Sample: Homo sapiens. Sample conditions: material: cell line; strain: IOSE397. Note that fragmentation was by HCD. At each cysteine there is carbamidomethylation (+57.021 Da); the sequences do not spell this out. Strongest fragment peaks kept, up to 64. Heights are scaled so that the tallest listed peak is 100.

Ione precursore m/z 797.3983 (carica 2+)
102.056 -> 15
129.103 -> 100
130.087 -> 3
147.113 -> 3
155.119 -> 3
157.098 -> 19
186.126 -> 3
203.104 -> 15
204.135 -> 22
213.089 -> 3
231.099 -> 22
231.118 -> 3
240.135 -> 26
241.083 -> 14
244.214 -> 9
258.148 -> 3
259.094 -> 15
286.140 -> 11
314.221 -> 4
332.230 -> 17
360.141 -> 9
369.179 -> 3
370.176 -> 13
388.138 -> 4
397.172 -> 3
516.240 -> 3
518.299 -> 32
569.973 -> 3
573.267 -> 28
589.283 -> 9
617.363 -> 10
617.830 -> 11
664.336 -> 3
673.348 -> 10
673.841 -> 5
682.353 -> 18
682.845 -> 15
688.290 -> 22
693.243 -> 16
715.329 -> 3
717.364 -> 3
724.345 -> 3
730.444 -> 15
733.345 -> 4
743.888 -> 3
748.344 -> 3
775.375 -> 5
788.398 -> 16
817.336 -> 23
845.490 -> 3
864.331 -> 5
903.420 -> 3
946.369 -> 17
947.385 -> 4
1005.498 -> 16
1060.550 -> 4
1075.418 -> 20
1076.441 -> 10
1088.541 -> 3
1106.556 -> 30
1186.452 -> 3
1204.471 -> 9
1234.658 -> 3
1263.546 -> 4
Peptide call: TEEKTCDLVGEKGK - 0.99
PTMs: only the fixed ones | Monoisotopic mass: 1592.7716 Da | Precursor mass error: +6.6 ppm | Intensity explained: 57% | Observed mass: 1592.782 Da
Fragment annotation:
  102.056 immonium E
  129.103 y1-H2O
  130.087 y1-NH3
  147.113 y1
  186.126 y2-H2O
  203.104 a2
  204.135 y2
  213.089 b2-H2O
  231.099 b2
  286.140 internal-VGE
  314.221 y3-H2O
  332.230 y3
  360.141 b3
  518.299 y5
  589.283 b5
  617.363 y6
  617.830 y11^2+
  673.348 y12-H2O^2+
  673.841 y12-NH3^2+
  682.353 y12^2+
  715.329 b13-H2O^2+
  724.345 b13^2+
  730.444 y7
  788.398 prec-H2O^2+
  845.490 y8
  864.331 b7
  1005.498 y9
  1088.541 y10-H2O
  1106.556 y10
  1234.658 y11